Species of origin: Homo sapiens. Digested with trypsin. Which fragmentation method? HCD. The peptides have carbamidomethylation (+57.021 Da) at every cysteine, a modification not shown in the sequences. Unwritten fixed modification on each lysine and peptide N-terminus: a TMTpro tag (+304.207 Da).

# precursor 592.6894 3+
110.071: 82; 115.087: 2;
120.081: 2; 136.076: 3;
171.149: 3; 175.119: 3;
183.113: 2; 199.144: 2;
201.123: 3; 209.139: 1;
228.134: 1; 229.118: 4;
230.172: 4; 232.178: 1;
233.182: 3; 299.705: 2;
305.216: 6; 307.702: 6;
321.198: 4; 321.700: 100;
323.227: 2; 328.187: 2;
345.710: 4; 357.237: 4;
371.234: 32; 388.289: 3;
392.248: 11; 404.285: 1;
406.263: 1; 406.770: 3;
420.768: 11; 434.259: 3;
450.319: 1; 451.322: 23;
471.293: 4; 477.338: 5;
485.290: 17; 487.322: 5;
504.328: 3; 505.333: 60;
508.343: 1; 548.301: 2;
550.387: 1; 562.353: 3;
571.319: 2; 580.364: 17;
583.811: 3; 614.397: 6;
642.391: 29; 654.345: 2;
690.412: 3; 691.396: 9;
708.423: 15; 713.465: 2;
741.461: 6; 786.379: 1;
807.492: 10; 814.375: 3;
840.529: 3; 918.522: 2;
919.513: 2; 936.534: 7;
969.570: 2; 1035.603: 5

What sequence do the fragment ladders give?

With m/z 592.6894 and charge 3+, the precursor has a neutral mass of 1775.046 Da.

Starting from water plus a proton (19.018), the y series reads from the C-terminus:
y1 451.322: +432.304 = K(+304.21)
y2 580.364: +129.042 = E
y3 708.423: +128.059 = Q
y4 807.492: +99.069 = V
y5 936.534: +129.042 = E
y6 1035.603: +99.069 = V
Remainder from the last y ion to MH+: 740.45 = a gap of unknown composition

With a proton (1.007) as the starting point, the b ladder from the N-terminus reads:
b1 392.248: +391.241 = S with the terminal +304.21
b2 505.333: +113.085 = L/I
b3 642.391: +137.058 = H
b4 741.461: +99.070 = V
b5 840.529: +99.068 = V
b6 969.570: +129.041 = E

It matches SIHVVEVQEK, which is 1775.044 Da by calculation. The mass differences alone cannot distinguish L from I.

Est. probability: 0.99
Peaks accounted for: 110.071: Imm-H, 171.149: internal VV-CO, 199.144: internal VV, 201.123: internal VE-CO, 228.134: internal VQ, 229.118: internal VE, 305.216: tag ion, 321.700: b3^2+, 328.187: internal VVE, 345.710: y3-H2O^2+, 371.234: b4^2+, 392.248: b1, 420.768: b5^2+, 451.322: y1, 477.338: a2, 485.290: b6^2+, 487.322: b2-H2O, 505.333: b2, 562.353: y2-H2O, 580.364: y2, 614.397: a3, 642.391: b3, 690.412: y3-H2O, 691.396: y3-NH3, 708.423: y3, 713.465: a4, 741.461: b4, 807.492: y4, 840.529: b5, 918.522: y5-H2O, 919.513: y5-NH3, 936.534: y5, 969.570: b6, 1035.603: y6